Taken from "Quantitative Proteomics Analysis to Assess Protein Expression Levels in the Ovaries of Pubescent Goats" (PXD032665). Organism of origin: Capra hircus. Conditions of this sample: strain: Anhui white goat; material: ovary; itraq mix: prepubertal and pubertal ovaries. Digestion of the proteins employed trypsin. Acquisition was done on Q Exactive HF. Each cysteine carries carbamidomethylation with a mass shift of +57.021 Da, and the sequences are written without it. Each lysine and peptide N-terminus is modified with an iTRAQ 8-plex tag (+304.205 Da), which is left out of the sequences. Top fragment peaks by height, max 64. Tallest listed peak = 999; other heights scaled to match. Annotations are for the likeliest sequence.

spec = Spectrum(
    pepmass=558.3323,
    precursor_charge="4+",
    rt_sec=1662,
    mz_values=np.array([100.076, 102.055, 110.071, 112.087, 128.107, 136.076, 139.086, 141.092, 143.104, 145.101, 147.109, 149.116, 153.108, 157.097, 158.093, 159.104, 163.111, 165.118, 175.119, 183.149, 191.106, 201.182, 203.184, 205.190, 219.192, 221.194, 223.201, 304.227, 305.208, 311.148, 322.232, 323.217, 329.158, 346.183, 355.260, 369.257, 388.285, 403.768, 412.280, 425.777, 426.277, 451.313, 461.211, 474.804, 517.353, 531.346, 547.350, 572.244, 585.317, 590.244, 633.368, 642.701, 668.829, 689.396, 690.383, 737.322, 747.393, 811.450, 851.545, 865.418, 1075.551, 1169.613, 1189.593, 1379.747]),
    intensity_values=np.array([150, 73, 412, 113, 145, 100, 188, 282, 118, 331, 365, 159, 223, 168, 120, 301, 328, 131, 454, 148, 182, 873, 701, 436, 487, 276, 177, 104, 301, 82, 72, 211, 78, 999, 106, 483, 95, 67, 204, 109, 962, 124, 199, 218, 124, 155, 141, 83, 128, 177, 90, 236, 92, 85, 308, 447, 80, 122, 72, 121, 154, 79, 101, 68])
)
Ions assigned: 346.18 [y3]; 426.28 [b2^2+]; 369.26 [b1^2+]; 175.12 [y1]; 737.32 [y6]; 690.38 [y9^2+]; 305.21 [cleaved tag]; 474.80 [b3^2+]; 461.21 [y4]; 590.24 [y5]; 531.35 [b4^2+]; 585.32 [y7^2+]; 158.09 [y1-NH3]; 112.09 [immonium R-NH3]; 572.24 [y5-H2O]; 747.39 [y10^2+]; 1169.61 [y7]; 329.16 [y3-NH3]; 102.06 [immonium E]; 851.55 [b2]; 1379.75 [y9]
Interpretation: KNPIKFEDGNR [0.99]
Modifications: only the fixed ones | Molecular formula: C78[13C]21H164N27[15N]3O27 | Calculated mass: 2229.2998 Da | Precursor mass error: +0.1 ppm | Backbone bonds with an ion: 9 of 10